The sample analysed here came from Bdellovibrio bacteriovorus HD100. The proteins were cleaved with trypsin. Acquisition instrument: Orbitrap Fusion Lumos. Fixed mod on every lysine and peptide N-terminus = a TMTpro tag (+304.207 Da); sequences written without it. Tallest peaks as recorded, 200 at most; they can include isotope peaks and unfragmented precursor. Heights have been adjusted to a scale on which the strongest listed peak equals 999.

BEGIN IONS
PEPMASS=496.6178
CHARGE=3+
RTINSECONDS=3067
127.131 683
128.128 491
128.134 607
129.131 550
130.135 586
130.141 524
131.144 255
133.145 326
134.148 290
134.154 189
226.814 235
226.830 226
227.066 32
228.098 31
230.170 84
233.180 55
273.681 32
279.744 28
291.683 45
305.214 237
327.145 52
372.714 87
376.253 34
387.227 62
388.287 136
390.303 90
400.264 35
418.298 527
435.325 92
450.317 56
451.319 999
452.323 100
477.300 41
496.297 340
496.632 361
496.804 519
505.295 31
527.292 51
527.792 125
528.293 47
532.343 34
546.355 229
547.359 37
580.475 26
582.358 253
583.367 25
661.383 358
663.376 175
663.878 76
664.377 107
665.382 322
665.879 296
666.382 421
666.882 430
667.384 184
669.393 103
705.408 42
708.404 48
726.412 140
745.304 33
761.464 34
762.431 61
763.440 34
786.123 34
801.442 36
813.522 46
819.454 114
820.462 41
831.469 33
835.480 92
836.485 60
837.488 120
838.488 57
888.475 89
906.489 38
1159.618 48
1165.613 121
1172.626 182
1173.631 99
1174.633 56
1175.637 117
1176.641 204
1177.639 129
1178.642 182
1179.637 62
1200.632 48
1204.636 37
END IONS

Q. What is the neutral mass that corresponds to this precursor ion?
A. (m/z − 1.00728) × 3 = 1486.832 Da.

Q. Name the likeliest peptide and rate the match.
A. LQDTGSMK (prob. 0.99)

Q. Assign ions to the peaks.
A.
mz,ion
127.131,reporter
128.128,reporter
128.134,reporter
129.131,reporter
130.135,reporter
130.141,reporter
131.144,reporter
133.145,reporter
134.148,reporter
134.154,reporter
291.683,y(2)^2+
305.214,whole tag
390.303,a(1)
418.298,b(1)
451.319,y(1)
452.323,y(1) iso1
546.355,b(2)
547.359,b(2) iso1
582.358,y(2)
583.367,y(2) iso1
661.383,b(3)
669.393,y(3)
708.404,y(4)-18
726.412,y(4)
762.431,b(4)
763.440,b(4) iso1
801.442,b(5)-18
819.454,b(5)
820.462,b(5) iso1
888.475,b(6)-18
906.489,b(6)

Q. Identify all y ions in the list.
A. y1, y2, y3 and y4.